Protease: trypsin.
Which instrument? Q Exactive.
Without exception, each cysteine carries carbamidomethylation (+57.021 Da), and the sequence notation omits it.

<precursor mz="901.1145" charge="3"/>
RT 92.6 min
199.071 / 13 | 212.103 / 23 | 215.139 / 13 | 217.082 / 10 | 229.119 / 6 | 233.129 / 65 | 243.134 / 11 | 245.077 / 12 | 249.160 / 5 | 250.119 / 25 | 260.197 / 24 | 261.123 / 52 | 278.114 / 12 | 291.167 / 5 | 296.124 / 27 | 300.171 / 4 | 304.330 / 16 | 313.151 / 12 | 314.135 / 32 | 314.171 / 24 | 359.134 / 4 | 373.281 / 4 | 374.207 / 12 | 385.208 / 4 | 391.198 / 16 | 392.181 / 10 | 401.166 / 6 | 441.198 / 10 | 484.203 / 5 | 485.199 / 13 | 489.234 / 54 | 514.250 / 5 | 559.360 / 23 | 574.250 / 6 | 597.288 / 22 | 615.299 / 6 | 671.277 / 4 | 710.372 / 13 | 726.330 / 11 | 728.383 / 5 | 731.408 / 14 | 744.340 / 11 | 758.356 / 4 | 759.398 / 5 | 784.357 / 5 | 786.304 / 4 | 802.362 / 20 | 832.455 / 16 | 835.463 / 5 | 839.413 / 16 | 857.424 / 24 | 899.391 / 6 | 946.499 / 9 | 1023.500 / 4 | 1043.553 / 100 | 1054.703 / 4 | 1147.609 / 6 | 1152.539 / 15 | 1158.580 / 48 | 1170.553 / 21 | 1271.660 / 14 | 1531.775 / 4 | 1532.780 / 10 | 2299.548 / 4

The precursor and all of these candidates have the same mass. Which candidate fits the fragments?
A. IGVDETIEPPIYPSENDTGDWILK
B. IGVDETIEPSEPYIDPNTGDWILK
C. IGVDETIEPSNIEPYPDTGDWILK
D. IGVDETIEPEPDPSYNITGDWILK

It is B, IGVDETIEPSEPYIDPNTGDWILK. b and y ions matched: 10 for A, 16 for B, 10 for C and 10 for D.

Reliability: 99%
Labelled peaks: {"260.20": "y2", "296.12": "int EPS-H2O", "313.15": "int PNT", "314.14": "int EPS", "359.13": "int GDW", "373.28": "y3", "374.21": "int PYI", "385.21": "b4", "392.18": "int YID", "401.17": "int GVDE", "485.20": "int PNTGD", "489.23": "int PYID", "514.25": "b5", "559.36": "y4", "574.25": "int PSEPY", "597.29": "b6-H2O", "615.30": "b6", "671.28": "int PNTGDW", "710.37": "b7-H2O", "728.38": "b7", "731.41": "y6", "832.46": "y7", "839.41": "b8-H2O", "857.42": "b8", "946.50": "y8", "1023.50": "b10-H2O", "1043.55": "y9", "1152.54": "b11-H2O", "1158.58": "y10", "1170.55": "b11", "1271.66": "y11", "1531.78": "y13"}